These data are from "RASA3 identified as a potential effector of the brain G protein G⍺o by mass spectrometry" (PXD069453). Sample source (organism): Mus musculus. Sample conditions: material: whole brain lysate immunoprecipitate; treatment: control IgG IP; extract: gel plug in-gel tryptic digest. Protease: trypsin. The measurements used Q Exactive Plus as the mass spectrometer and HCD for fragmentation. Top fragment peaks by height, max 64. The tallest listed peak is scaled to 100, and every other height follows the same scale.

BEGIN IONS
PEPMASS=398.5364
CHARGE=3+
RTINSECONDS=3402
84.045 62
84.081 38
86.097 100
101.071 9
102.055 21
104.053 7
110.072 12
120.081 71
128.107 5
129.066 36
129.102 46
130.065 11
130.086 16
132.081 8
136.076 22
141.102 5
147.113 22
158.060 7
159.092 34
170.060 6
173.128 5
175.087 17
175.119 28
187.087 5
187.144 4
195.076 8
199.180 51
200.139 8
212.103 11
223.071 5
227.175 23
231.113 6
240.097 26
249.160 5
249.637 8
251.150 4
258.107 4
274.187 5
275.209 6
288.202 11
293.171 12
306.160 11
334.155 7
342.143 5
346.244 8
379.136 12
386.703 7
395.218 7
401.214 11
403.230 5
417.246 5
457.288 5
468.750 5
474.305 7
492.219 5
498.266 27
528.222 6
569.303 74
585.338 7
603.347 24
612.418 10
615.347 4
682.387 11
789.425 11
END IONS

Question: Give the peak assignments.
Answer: y1 147.113; y2 275.209; y3 346.244; y4 474.305; y5 603.347; y6 789.425; y6(2+) 395.218; y7(2+) 468.750; b2 258.107; y1-18 129.102; y1-17 130.086; y5-18 585.338; y5-18(2+) 293.171; y6-17(2+) 386.703; b2-18 240.097; a1 102.055; imm(E-18) 84.045; imm(K-17) 84.081; imm(Q) 101.071; imm(F) 120.081; imm(W) 159.092

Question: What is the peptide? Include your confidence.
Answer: {"EQFWEQAKK": "99%"}
Likely interfering peptide: IIAPPER, charge 2, m/z 398.24; its peaks: y1 175.119; b2 227.175; y3 401.214; y4 498.266; y5 569.303; y6 682.387